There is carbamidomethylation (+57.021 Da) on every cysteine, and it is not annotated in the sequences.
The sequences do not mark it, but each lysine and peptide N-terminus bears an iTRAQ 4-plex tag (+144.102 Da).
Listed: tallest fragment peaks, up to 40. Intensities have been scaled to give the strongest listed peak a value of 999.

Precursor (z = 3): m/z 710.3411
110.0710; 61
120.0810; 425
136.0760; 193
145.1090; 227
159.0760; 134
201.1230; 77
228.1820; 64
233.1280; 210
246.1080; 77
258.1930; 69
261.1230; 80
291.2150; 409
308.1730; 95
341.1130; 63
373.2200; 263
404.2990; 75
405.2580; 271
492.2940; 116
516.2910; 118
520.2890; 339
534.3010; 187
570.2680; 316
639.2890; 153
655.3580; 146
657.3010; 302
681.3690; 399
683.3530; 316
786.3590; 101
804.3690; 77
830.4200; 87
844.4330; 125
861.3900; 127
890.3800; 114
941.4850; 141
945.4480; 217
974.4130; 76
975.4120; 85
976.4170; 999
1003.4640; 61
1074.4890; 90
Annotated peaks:
ion	m/z
imm F	120.08
imm Y	136.08
intact tag	145.11
PY-CO internal	233.13
b1+	258.19
PY internal	261.12
y1+	291.22
b2+	373.22
y2+	405.26
a3+	492.29
y3-H2O+	516.29
b3+	520.29
y3+	534.30
a4+	655.36
y4+	681.37
b4+	683.35
b5+	830.42
y5+	844.43
y6+	941.49
b6+	945.45
b7+	1074.49
First choice: IDFYFDENPYFENK
Certainty: 0.99
PTMs: only the fixed ones
Formula: C96[13C]6H137N19[15N]2O29
Neutral mass: 2128.001 Da
Order not fixed by the main ion series: none

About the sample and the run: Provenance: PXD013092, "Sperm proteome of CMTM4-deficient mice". The sample analysed here came from Mus musculus. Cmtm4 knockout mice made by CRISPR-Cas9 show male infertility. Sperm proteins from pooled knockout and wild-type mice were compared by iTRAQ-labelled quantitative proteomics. Sample details: material: sperm; itraq mix: Cmtm4 knockout and wild type. Protease used: trypsin. Tandem mass spectra were obtained on Q Exactive.